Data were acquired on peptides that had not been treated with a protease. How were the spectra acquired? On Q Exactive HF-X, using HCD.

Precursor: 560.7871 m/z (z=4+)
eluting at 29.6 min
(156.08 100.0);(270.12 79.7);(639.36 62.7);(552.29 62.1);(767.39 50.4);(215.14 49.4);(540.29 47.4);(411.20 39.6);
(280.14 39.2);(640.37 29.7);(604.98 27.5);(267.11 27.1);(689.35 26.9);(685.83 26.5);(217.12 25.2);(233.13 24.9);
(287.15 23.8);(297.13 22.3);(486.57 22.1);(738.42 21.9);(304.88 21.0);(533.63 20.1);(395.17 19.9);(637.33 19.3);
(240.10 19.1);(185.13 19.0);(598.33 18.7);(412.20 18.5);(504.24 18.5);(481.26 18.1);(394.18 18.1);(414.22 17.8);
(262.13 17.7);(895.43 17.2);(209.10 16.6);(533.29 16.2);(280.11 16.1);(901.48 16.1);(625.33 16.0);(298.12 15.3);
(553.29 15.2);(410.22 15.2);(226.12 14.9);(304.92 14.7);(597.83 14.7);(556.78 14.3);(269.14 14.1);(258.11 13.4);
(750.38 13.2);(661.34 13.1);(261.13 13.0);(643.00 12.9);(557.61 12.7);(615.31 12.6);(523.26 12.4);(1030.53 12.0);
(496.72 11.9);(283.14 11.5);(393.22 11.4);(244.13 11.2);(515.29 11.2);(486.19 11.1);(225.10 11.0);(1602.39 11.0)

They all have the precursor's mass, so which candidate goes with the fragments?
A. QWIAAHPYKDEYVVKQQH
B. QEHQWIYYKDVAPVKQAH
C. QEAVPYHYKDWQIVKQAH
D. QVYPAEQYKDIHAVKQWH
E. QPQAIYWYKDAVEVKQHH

QWIAAHPYKDEYVVKQQH, option A. Matched b and y ions: 11 for A, 3 for B, 4 for C, 2 for D and 2 for E.

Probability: 99%
Peaks accounted for: 156.08 [y1+], 185.13 [IA internal], 209.10 [AH internal], 244.13 [KD internal], 262.13 [y4-NH3++], 267.11 [y2-NH3+], 280.14 [AAH internal], 287.15 [a2+], 297.13 [b2-H2O+], 298.12 [b2-NH3+], 393.22 [IAAH internal], 395.17 [y3-NH3+], 410.22 [b3-H2O+], 411.20 [b3-NH3+], 412.20 [y3+], 481.26 [b4-H2O+], 504.24 [PYKD internal], 523.26 [y4-NH3+], 540.29 [y4+], 552.29 [b5-H2O+], 557.61 [y13+++], 604.98 [y15+++], 637.33 [y10++], 639.36 [y5+], 689.35 [b6-H2O+], 738.42 [y6+], 767.39 [y12++], 901.48 [y7+], 1030.53 [y8+]